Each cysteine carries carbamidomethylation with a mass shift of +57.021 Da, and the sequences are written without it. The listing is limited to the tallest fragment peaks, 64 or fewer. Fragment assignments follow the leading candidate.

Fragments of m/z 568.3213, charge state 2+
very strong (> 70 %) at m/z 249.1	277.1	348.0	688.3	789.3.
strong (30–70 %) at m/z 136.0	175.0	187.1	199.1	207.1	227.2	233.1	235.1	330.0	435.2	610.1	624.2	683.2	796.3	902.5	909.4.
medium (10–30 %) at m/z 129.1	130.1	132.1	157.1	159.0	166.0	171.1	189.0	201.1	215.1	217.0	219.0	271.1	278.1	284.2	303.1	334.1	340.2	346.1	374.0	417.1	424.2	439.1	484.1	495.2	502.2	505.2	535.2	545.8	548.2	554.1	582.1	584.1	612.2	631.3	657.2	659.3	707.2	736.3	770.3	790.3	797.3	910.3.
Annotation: 175.0 is y1 +R, 439.1 is y3 +TY, 554.1 is y4 +D, 683.2 is y5 +E, 796.3 is y6 +L, 909.4 is y7 +L, 227.2 is b2 +LL, 340.2 is b3 +L, 157.1 is y1-H2O, 199.1 is a2, 136.0 is imm(Y), 797.3 is y6 M+1, 910.3 is y7 M+1
Matches:
1) LLLLEDTYR 0.99
Modifications: none
Matched intensity: 24%
Cleavages seen: 6 of 8
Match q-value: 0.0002
Protein's organism: Trichodesmium erythraeum
Stretches of unproven order: T7-Y8

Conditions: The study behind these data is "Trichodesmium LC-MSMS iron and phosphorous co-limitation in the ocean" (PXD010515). The origin of the sample is Trichodesmium erythraeum IMS101. Sample conditions: strain: IMS101. For digestion, trypsin was used. Instrument: Orbitrap Fusion. The fragment scans are low resolution (about ±0.5 m/z).